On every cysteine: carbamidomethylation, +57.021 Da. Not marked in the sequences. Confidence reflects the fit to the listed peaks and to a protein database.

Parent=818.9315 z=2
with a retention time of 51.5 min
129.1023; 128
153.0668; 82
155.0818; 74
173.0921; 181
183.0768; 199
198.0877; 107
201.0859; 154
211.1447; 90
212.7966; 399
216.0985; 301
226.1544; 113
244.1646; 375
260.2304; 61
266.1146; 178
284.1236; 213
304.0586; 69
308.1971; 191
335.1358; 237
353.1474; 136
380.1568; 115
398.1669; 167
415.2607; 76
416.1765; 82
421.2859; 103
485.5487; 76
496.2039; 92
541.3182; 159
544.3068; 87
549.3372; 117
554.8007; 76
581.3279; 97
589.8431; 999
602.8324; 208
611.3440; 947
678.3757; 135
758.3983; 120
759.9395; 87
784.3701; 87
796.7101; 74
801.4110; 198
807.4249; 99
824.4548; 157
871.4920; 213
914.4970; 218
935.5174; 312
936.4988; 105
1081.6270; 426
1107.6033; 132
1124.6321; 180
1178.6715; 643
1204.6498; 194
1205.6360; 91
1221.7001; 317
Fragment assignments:
| m/z | ion |
|---|---|
| 244.1646 | y2 +PK |
| 415.2607 | y3 +K[Carbamyl] |
| 544.3068 | y4 +E |
| 801.4110 | y6 +QE |
| 914.4970 | y7 +I |
| 1124.6321 | y9 +PI |
| 1221.7001 | y10 +P |
| 611.3440 | y10++ |
| 201.0859 | b2 +EA |
| 416.1765 | b4 +TN |
| 129.1023 | y1-H2O |
| 226.1544 | y2-H2O |
| 784.3701 | y6-NH3 |
| 1107.6033 | y9-NH3 |
| 1204.6498 | y10-NH3 |
| 602.8324 | y10-NH3++ |
| 183.0768 | b2-H2O |
| 284.1236 | b3-H2O |
| 398.1669 | b4-H2O |
| 496.2039 | b5-NH3 |
| 173.0921 | a2 |
| 308.1971 | int. PPI |
| 549.3372 | int. PPIIQ |
| 581.3279 | int. PIIQE |
| 678.3757 | int. PPIIQE |
Best match: EATNPPIIQEEK[Carbamyl]PK 0.90
Modifications: carbamylation on K12
Chemical formula: C71H117N19O25
Theoretical neutral mass: 1635.8468 Da
Intensity explained: 47%
Bonds covered: 8 of 13
Protein match: Protein disulfide-isomerase A3 (Pdia3, P27773)
Species: Mus musculus

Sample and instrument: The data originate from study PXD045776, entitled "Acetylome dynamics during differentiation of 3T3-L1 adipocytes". The sample was obtained from Mus musculus. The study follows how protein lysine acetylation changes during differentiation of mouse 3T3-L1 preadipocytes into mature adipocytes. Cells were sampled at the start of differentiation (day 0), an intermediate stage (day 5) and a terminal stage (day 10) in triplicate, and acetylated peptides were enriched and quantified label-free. The sample: strain: 3T3-L1; material: differentiating adipocyte cells; extract: acetyl-lysine peptide immunoaffinity enrichment. The digesting enzyme was trypsin. Source instrument: Q Exactive HF.